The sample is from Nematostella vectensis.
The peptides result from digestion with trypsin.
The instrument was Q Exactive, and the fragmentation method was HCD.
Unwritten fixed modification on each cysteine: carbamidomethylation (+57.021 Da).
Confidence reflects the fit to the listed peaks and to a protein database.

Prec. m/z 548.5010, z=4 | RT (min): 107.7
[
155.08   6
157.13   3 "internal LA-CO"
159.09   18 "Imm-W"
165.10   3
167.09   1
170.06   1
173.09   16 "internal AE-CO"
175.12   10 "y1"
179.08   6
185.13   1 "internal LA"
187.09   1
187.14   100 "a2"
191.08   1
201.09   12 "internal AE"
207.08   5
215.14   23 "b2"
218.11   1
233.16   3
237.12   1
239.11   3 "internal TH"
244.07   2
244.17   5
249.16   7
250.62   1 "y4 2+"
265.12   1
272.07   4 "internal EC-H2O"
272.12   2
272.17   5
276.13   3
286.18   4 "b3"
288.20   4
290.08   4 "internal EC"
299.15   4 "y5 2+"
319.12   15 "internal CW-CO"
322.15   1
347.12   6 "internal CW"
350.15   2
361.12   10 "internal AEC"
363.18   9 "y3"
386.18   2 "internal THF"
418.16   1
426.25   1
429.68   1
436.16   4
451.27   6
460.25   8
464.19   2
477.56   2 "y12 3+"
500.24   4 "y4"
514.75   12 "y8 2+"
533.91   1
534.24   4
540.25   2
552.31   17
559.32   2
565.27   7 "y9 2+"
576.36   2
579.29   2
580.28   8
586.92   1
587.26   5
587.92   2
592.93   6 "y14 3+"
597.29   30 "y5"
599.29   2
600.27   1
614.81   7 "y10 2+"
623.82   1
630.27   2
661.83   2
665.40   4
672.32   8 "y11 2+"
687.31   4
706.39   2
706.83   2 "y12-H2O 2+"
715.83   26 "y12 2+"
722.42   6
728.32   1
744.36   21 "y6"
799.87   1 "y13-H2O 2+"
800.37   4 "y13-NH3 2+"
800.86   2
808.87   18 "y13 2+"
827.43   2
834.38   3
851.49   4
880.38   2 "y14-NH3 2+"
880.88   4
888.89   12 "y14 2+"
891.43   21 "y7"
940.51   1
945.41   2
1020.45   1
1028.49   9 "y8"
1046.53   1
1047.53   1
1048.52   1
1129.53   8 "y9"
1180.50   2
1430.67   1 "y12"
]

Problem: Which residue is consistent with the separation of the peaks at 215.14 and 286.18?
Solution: Here the gap is 71.04, a match for alanine (A) with its residue mass of 71.04.

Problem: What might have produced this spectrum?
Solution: TLAECWSDVTHFFPHGMR - 99%
Likely co-fragmented peptide: KVPELMEIFVPSTR [z=3] - y4 460.25, y5 559.32, y6 706.39, b7 827.43